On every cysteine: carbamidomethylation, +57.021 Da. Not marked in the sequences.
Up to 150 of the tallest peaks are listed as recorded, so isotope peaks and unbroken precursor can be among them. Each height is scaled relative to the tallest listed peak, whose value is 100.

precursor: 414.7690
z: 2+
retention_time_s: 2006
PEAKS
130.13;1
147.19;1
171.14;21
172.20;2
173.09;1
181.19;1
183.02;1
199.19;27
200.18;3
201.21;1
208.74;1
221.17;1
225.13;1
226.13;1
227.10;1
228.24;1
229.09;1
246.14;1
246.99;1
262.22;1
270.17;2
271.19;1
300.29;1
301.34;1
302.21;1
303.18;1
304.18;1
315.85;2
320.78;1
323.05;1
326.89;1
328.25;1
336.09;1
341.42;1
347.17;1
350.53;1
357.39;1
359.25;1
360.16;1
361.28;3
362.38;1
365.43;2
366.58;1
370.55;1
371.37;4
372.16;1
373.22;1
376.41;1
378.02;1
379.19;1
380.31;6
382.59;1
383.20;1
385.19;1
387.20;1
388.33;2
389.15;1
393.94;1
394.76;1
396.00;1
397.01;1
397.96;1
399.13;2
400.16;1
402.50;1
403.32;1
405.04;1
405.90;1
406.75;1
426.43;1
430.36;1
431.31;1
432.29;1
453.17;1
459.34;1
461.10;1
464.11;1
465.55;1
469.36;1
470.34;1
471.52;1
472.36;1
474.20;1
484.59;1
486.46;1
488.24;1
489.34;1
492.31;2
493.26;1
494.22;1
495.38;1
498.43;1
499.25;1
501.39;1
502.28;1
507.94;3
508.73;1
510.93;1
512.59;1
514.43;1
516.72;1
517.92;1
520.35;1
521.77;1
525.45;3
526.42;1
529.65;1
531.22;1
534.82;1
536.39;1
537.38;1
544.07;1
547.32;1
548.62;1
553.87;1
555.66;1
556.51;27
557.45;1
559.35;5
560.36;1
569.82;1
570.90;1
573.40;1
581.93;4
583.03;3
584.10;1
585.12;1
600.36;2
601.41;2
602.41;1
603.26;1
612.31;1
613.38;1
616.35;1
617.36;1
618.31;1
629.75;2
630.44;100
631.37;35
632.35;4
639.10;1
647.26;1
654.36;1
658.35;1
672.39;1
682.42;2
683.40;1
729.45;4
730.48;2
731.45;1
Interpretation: VVAEAIVK (firm)
Modified residues: none
Chemical formula: C38H69N9O11
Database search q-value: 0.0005
Observed mass: 827.523 Da
Residues the ladder does not order: E4-K8
Explained peaks:
ion	m/z
a2	171.14
b2	199.19
y5	559.35
y5+i	560.36
y6	630.44
y6+i	631.37
y7	729.45
y7+i	730.48

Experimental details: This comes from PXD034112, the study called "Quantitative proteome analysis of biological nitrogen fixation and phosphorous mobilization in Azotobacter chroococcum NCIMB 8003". Sample details: organism: Azotobacter chroococcum; strain: NCIMB 8003; material: cells. Cleaved with trypsin. MS2 spectra: CID, acquired on Orbitrap Fusion. The fragment scans are low resolution (about ±0.5 m/z).